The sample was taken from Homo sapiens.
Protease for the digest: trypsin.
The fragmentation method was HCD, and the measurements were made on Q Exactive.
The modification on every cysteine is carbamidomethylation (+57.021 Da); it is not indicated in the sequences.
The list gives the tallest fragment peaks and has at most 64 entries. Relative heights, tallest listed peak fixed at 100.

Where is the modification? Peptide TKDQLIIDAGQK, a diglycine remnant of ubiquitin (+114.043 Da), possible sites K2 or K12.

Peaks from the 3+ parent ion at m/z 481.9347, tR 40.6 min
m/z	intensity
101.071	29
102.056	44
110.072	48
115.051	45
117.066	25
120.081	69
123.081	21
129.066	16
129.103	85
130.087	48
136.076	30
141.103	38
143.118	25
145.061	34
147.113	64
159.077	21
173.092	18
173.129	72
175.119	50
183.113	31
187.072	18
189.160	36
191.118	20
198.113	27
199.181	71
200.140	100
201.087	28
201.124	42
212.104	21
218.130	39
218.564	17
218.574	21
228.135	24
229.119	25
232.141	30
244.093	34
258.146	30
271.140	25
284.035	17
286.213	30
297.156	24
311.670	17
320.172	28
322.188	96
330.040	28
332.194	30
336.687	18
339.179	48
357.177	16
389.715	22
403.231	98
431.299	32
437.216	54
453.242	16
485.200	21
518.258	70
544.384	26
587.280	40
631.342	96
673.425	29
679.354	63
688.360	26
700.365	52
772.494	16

The position is K2, as in TK(+114.04)DQLIIDAGQK. K2, not K12, is consistent with y4 at 403.231, y5 at 518.258 and y6 at 631.342.

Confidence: 99%
Marked peaks:
101.071: Q immonium
129.103: y1-H2O
130.087: y1-NH3
147.113: y1
244.093: internal DAG
258.146: y2-NH3
332.194: y3
357.177: internal DQL
403.231: y4
518.258: y5
587.280: b4
631.342: y6
700.365: b5